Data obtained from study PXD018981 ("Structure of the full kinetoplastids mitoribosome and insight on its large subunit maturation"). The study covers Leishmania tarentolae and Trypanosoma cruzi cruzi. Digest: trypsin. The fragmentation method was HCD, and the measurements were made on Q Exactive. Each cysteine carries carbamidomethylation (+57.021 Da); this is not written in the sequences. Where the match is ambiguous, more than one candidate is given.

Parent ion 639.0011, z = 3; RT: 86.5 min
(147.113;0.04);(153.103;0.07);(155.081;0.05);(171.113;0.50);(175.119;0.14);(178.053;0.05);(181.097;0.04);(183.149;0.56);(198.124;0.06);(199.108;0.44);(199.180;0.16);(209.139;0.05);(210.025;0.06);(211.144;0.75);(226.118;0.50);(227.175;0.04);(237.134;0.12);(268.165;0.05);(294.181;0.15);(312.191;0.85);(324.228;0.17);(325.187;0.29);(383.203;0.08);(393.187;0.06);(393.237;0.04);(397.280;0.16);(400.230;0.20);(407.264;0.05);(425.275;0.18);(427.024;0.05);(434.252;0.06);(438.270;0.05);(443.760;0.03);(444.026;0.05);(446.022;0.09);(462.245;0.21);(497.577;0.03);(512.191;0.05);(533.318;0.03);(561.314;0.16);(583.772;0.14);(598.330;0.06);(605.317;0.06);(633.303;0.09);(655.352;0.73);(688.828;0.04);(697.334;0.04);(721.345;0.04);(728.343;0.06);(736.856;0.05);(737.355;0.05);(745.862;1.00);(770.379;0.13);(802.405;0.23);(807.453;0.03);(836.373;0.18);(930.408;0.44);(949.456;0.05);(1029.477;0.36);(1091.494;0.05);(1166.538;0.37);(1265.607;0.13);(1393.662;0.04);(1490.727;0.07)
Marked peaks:
175.119,y1
400.230,y3
598.330,y5
655.352,y6
770.379,y7
930.408,y8
1029.477,y9
1166.538,y10
583.772,y10++
1265.607,y11
633.303,y11++
1393.662,y12
697.334,y12++
1490.727,y13
745.862,y13++
802.405,y14++
605.317,y16+++
199.108,b2
312.191,b3
425.275,b4
443.760,b8++
383.203,y3-NH3
688.828,y12-NH3++
736.856,y13-H2O++
737.355,y13-NH3++
181.097,b2-H2O
294.181,b3-H2O
407.264,b4-H2O
171.113,a2
397.280,a4
155.081,int(GP)
183.149,int(PI-CO)
198.124,int(PQ-CO)
199.180,int(II-CO)
209.139,int(VH-CO)
211.144,int(PI)
226.118,int(PQ)
227.175,int(II)
237.134,int(VH)
324.228,int(PII)
325.187,int(PQV)
438.270,int(IPQV)
462.245,int(PQVH)
512.191,int(HVCD)
561.314,int(PQVHV)
721.345,int(PQVHVC)
ID: TPIIPQVHVCDGPTPQR
Confidence: high, 99%
Modifications: only the fixed ones
Precursor error: +1.7 ppm
Cleavages seen: 14 of 16
Species: Leishmania tarentolae